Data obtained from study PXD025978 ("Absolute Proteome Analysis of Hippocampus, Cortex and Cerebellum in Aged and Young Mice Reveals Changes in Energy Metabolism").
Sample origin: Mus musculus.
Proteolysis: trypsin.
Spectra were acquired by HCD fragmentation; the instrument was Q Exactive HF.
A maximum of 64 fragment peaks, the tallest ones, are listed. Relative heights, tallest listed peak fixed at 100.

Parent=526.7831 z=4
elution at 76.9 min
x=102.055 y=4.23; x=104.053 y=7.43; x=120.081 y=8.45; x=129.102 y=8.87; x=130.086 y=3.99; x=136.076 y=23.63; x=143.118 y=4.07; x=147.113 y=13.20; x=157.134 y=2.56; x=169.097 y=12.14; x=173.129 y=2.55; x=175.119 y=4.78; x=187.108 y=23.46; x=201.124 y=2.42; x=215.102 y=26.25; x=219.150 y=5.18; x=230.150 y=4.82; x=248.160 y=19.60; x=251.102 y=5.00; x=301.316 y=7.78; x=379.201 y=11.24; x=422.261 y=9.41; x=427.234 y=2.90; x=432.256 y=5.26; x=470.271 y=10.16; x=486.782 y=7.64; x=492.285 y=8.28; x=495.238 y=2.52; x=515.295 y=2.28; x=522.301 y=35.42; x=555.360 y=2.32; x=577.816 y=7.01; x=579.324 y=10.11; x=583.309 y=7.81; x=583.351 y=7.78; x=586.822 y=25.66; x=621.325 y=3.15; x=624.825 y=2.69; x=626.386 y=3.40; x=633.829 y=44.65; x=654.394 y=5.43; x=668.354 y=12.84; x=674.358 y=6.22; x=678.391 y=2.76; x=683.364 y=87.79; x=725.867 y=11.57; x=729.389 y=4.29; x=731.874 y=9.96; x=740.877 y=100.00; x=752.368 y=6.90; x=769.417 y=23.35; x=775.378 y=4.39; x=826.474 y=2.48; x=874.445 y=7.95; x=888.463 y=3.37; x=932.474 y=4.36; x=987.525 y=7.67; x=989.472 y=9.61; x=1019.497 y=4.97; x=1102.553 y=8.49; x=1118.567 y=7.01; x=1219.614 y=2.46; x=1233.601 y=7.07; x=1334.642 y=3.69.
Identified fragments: 522.301 y9²⁺ | 586.822 y10²⁺ | 136.076 imm. Y | 769.417 b7 | 668.354 y11²⁺ | 725.867 y12²⁺ | 470.271 b4 | 422.261 y7²⁺ | 583.351 b5 | 486.782 y8²⁺ | 577.816 y10-H2O²⁺ | 654.394 b6 | 175.119 y1 | 932.474 b8 | 102.055 imm. E | 555.360 a5
Proposed sequence: ARLELADYEAESLARLQR
Conf.: 0.99
Modified residues: none
Chemical formula: C90H150N28O30
Theoretical neutral mass: 2103.1073 Da
Protein match: Regulator of G-protein signaling 7 (Rgs7, O54829)
Organism: Mus musculus
Measured neutral mass: 2103.103 Da
Likely interfering peptide: VDVTSRAVMEIMTK (3+, m/z 527.28): 147.113 y1 | 215.102 b2 | 248.160 y2 | 379.201 y3 | 492.285 y4 | 621.325 y5 | 729.389 b7 | 752.368 y6